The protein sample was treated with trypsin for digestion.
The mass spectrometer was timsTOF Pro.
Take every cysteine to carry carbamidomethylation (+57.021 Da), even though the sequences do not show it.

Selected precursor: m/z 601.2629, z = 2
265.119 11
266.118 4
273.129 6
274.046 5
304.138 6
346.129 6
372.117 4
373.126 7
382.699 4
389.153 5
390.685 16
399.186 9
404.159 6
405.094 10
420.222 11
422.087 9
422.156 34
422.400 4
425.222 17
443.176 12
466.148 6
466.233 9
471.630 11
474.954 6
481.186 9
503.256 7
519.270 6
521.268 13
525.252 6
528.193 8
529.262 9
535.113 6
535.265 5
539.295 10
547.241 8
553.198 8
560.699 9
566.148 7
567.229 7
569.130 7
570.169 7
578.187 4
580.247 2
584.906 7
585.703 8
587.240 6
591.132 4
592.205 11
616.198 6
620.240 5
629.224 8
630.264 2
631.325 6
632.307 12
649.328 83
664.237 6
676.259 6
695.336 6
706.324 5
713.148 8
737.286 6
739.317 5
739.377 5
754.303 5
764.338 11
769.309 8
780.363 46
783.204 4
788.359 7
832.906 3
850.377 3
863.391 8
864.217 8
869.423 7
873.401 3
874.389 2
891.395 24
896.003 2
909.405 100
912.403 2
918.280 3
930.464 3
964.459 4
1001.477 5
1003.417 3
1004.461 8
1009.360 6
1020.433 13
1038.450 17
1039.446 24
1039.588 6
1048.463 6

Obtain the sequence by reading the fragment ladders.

The precursor sits at m/z 601.2629 with charge 2+, so the neutral mass is 1200.511 Da.

y series (read from the C-terminus; start 19.018, water plus a proton):
y 420.222: +401.204 = a gap of unknown composition
y 521.268: +101.046 = T
y 649.328: +128.060 = Q
y 780.363: +131.035 = M
y 909.405: +129.042 = E
y 1038.450: +129.045 = E
Spacing between the final y ion and MH+: 163.07 = Y

b ladder, read from the N-terminal end, beginning with a proton (1.007):
b 422.156: +421.149 = a gap of unknown composition
b 553.198: +131.042 = M

These steps get as far as YEEMQT[401.204], leaving the gaps open.

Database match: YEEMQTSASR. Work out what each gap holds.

SASR weighs 401.202, for the gap of 401.204.
Its calculated mass is 1200.508 Da, and the precursor gives 1200.511.

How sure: 99%
Annotated peaks: 420.222 -> y4, 521.268 -> y5, 649.328 -> y6, 780.363 -> y7, 390.685 -> y7²⁺, 909.405 -> y8, 1038.450 -> y9, 422.156 -> b3, 553.198 -> b4, 503.256 -> y5-H2O, 631.325 -> y6-H2O, 632.307 -> y6-NH3, 891.395 -> y8-H2O, 1020.433 -> y9-H2O, 664.237 -> b5-NH3, 265.119 -> a2